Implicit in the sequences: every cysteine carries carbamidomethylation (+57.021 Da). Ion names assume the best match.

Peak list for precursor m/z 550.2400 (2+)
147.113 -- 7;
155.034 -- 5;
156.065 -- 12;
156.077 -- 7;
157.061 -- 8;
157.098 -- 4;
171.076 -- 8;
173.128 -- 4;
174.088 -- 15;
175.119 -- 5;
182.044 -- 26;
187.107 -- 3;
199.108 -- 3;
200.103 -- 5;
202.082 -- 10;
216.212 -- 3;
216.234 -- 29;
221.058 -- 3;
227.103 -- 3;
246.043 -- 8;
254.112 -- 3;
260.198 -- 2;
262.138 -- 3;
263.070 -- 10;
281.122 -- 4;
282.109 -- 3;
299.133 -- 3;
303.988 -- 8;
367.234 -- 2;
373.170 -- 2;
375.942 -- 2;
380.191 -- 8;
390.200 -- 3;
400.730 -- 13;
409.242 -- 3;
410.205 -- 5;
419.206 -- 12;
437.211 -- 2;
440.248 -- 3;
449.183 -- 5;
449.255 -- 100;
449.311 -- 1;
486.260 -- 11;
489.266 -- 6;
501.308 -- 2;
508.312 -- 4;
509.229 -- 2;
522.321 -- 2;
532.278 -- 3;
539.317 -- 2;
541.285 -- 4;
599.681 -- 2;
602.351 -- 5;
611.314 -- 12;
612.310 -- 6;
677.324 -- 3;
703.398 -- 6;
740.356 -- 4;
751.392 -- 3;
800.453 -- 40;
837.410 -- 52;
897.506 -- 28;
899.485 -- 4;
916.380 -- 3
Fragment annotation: y7 at 837.41, y7^2 at 419.21, y5 at 611.31, b2 at 263.07, y1 at 175.12, y7-H2O^2 at 410.21, y6 at 740.36
Best candidate: DM[Oxidation]PETSFTR
Conf.: 98%
Modified residues: oxidation on M2
Calculated mass: 1098.4652 Da
Intensity explained: 17%
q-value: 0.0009
Protein's organism: Bos taurus
Neutral mass: 1098.465 Da
Further peaks fit a co-eluting peptide: NSPPTIVQDK [z=2] - y1 at 147.11, b2 at 202.08, y2 at 262.14, b3 at 299.13, y3 at 390.20, y4 at 489.27, y5 at 602.35, y6 at 703.40, y7 at 800.45, y8 at 897.51

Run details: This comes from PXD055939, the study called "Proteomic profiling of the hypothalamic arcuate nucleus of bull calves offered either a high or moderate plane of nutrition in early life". Species: Bos taurus. Conditions of this sample: material: hypothalamic arcuate nucleus. The sample was digested using trypsin. Fragmentation by HCD; spectra measured on Q Exactive HF.